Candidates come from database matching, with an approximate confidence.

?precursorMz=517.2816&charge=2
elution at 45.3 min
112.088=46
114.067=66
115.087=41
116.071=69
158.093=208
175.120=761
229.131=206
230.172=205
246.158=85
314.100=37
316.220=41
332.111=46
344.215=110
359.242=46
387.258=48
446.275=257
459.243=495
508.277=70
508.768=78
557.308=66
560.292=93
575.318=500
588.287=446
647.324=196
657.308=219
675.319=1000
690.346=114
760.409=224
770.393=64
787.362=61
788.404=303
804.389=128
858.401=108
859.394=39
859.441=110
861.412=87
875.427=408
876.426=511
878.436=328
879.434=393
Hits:
1) (+229.16)-NDESIAR: 99%
Chemical formula: C39[13C]4H73N12[15N]O16; Calculated monoisotopic mass: 1032.5403 Da; Precursor error: +8.1 ppm; Explained intensity: 72%; Bonds covered: 6 of 6; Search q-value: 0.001; Protein: Methyl-accepting chemotaxis sensory transducer (Dhaf_2177, B8FSK0); Stretches of unproven order: none
Fragment annotation: 175.120 = y1, 246.158 = y2, 359.242 = y3, 446.275 = y4, 575.318 = y5, 690.346 = y6, 344.215 = b1, 459.243 = b2, 588.287 = b3, 675.319 = b4, 788.404 = b5, 859.441 = b6, 158.093 = y1-17, 229.131 = y2-17, 557.308 = y5-18, 657.308 = b4-18, 770.393 = b5-18, 316.220 = a1, 560.292 = a3, 647.324 = a4, 760.409 = a5, 508.277 = prec-18^2, 508.768 = prec-17^2, 314.100 = internal DES-18, 332.111 = internal DES, 112.088 = imm. R-17, 230.172 = cleaved tag

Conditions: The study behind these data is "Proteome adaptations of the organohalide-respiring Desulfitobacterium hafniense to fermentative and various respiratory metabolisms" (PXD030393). Species: Desulfitobacterium hafniense DCB-2. The peptides come from proteins digested with trypsin. Precursors were fragmented using HCD; instrument: Orbitrap Fusion Lumos.